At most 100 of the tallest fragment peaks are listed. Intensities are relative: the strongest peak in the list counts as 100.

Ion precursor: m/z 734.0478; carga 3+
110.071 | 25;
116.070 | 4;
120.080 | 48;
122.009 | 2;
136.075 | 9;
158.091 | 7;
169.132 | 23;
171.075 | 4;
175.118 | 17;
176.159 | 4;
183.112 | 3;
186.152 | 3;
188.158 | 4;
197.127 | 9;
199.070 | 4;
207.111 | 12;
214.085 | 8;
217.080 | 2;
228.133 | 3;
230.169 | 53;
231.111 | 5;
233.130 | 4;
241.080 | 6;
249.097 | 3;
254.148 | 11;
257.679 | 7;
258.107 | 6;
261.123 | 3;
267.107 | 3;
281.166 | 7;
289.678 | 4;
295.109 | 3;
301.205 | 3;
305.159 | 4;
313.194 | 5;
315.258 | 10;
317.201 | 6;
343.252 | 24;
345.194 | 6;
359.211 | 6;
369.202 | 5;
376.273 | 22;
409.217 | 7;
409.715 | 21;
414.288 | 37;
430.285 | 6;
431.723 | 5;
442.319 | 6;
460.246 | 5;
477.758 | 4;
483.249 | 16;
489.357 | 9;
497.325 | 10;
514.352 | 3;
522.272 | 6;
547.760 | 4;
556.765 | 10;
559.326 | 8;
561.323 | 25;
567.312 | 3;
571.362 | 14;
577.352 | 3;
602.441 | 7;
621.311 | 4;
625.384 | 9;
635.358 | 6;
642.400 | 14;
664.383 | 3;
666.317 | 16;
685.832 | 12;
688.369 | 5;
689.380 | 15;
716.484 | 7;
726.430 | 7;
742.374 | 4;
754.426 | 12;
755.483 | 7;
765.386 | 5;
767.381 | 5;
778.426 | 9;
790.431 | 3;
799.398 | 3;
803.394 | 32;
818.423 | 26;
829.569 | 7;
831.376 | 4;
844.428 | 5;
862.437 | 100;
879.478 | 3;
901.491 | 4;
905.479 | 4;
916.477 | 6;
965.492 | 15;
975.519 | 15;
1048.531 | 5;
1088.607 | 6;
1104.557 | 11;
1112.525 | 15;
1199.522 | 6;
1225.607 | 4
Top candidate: (+229.16)-LAM(+15.99)QEFM(+15.99)ILPVGAESFR
Conf.: very high, 99%
Next best: none close
Modified residues: a TMT 6/10/11-plex tag on the N-terminus, oxidation on M3 and oxidation on M7
Precursor mass error: -2.5 ppm
Intensity explained: 55%
Bond coverage: 13 of 16
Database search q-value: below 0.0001
Measured neutral mass: 2199.122 Da
Peak assignments: y1+ 175.118 | y3+ 409.217 | y6+ 666.317 | y7+ 765.386 | y8+ 862.437 | y8++ 431.723 | y9+ 975.519 | y10+ 1088.607 | b1+ 343.252 | b2+ 414.288 | b3+ 561.323 | b4+ 689.380 | b5+ 818.423 | b6+ 965.492 | b7+ 1112.525 | b8+ 1225.607 | y1-NH3+ 158.091 | y2-NH3+ 305.159 | y4-NH3++ 261.123 | y8-H2O+ 844.428 | b3-CH4SO+ 497.325 | b4-CH4SO+ 625.384 | b5-CH4SO+ 754.426 | b6-CH4SO+ 901.491 | b7-CH4SO+ 1048.531 | a1+ 315.258 | a5+ 790.431 | PV-CO internal 169.132 | PV internal 197.127 | ES-H2O internal 199.070 | ES internal 217.080 | VGA internal 228.133 | PVG internal 254.148 | QE internal 258.107 | FM(+15.99) internal 295.109 | imm F 120.080 | intact tag 230.169
Probable second peptide in the scan: (+229.16)-SLEEDIC(+45.99)SDTSFM(+15.99)FQR (3+, m/z 733.66): b2+ 430.285 | b3+ 559.326 | b4+ 688.369 | b5+ 803.394 | y6+ 831.376 | b6+ 916.477

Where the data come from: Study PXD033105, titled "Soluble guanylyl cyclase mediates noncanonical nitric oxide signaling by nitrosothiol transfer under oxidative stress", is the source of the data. Organisms in this study: Mus musculus and Rattus norvegicus. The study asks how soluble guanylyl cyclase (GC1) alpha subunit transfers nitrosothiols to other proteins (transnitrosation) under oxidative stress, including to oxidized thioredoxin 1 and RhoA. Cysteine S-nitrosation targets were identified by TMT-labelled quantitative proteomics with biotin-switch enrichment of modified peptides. Enzyme used for proteolysis: trypsin. Mass spectrometer: Q Exactive HF.